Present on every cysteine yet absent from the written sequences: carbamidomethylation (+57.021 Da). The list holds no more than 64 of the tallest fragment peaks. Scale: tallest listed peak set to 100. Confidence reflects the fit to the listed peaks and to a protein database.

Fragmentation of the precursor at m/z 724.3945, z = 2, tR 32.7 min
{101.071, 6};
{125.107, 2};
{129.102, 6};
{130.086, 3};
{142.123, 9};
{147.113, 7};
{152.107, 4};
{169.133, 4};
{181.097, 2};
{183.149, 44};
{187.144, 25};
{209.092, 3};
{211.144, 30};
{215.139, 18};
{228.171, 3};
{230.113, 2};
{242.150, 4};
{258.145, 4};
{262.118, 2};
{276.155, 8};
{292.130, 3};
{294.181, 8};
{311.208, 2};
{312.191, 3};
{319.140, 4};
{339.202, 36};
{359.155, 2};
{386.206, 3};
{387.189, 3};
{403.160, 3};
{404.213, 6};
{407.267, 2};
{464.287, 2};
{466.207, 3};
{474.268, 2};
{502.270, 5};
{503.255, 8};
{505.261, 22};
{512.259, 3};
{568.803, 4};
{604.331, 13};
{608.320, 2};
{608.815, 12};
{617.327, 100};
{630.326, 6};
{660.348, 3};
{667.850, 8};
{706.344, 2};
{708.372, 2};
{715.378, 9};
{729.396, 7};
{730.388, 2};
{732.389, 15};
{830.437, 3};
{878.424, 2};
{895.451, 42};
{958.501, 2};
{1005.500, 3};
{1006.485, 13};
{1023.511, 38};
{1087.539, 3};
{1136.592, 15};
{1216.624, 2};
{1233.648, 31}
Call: LTPLQYQVTQEK
ID confidence: 99%
Mods: none
Formula: C65H106N16O21
Error: +1.8 ppm
Share of listed intensity explained: 89%
Backbone bonds with an ion: 11 of 11
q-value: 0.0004
Protein's organism: Psylliodes chrysocephalus
Neutral mass: 1446.774 Da
Order not fixed by the main ion series: none
Matched peaks: Imm-Q = 101.071 | y1-H2O = 129.102 | y1-NH3 = 130.086 | y1 = 147.113 | internal PL-CO = 183.149 | a2 = 187.144 | internal PL = 211.144 | b2 = 215.139 | internal TQ = 230.113 | internal LQ = 242.150 | y2-H2O = 258.145 | y2 = 276.155 | internal QY = 292.130 | b3-H2O = 294.181 | b3 = 312.191 | internal PLQ = 339.202 | internal TQE = 359.155 | y3-H2O = 386.206 | y3-NH3 = 387.189 | y3 = 404.213 | b4-H2O = 407.267 | internal PLQY = 502.270 | y8-H2O(2+) = 503.255 | y4 = 505.261 | y8(2+) = 512.259 | y9(2+) = 568.803 | y5 = 604.331 | y10-H2O(2+) = 608.320 | y10-NH3(2+) = 608.815 | y10(2+) = 617.327 | internal PLQYQ = 630.326 | y11(2+) = 667.850 | internal PLQYQV = 729.396 | y6 = 732.389 | y7-NH3 = 878.424 | y7 = 895.451 | y8-H2O = 1005.500 | y8-NH3 = 1006.485 | y8 = 1023.511 | y9 = 1136.592 | y10-NH3 = 1216.624 | y10 = 1233.648

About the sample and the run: Source species: Psylliodes chrysocephalus. Conditions of this sample: material: whole body, adult females (pool of 4). The sample was digested using trypsin. Which instrument and fragmentation? Q Exactive and HCD.